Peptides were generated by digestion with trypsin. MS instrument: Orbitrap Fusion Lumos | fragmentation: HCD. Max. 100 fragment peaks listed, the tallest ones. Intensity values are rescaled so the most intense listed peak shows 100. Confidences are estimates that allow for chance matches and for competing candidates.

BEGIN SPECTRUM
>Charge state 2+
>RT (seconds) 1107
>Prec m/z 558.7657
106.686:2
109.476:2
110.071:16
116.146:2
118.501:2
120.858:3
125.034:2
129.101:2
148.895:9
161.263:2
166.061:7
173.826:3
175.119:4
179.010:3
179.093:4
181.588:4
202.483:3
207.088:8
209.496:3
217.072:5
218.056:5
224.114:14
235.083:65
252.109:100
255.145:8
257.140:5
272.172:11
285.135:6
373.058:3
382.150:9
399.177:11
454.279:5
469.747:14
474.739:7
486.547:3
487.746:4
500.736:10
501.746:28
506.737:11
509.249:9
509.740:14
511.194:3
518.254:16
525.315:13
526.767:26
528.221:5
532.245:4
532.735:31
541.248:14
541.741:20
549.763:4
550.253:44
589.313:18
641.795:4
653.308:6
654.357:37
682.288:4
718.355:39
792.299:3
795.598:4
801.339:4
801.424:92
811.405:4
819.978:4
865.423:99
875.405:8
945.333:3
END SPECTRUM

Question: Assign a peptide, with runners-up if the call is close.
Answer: NHFEAM[Oxidation]VPR, very strong

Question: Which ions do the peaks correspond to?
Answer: 110.07 = imm H, 175.12 = y1+, 224.11 = a2+, 235.08 = b2-NH3+, 252.11 = b2+, 255.15 = y2-NH3+, 257.14 = int HF-CO, 272.17 = y2+, 285.14 = int HF, 382.15 = b3-NH3+, 399.18 = b3+, 454.28 = y4-CH4SO+, 469.75 = y8-CH4SO++, 501.75 = y8++, 511.19 = b4-NH3+, 525.32 = y5-CH4SO+, 526.77 = p-CH4SO++, 528.22 = b4+, 549.76 = p-H2O++, 550.25 = p-NH3++, 589.31 = y5+, 654.36 = y6-CH4SO+, 718.36 = y6+, 801.42 = y7-CH4SO+, 865.42 = y7+